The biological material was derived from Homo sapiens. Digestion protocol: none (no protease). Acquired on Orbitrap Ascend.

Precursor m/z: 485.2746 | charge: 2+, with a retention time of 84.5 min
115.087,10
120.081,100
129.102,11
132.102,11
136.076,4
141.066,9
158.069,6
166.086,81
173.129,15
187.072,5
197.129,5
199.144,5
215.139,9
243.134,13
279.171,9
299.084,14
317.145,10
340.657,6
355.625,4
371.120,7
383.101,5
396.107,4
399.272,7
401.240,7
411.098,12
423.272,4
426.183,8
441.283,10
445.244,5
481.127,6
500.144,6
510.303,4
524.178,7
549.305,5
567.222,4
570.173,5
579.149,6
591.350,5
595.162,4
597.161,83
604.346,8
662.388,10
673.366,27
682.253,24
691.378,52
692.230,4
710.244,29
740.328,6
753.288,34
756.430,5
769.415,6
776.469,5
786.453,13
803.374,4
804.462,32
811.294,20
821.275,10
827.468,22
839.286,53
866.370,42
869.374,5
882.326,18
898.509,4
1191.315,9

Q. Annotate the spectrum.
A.
166.086  y1
279.171  y2
756.430  y6
827.468  y7
898.509  y8
441.283  b5
604.346  b6
691.378  b7
804.462  b8
423.272  b5-H2O
673.366  b7-H2O
786.453  b8-H2O
115.087  a2
776.469  a8
120.081  F immonium
136.076  Y immonium

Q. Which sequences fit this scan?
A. AAAKVYSLF
Posterior probability: 0.99

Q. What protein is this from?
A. Latent-transforming growth factor beta-binding protein 2 (LTBP2, Q14767), residues 64 to 72.

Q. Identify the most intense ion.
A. m/z 120.081 is due to F immonium, that is, the immonium ion of phenylalanine.

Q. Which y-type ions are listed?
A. y1, y2, y6, y7 and y8.

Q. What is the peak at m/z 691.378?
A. The peak at m/z 691.378 comes from b7, that is, the first 7 residues (AAAKVYS), charge 1+.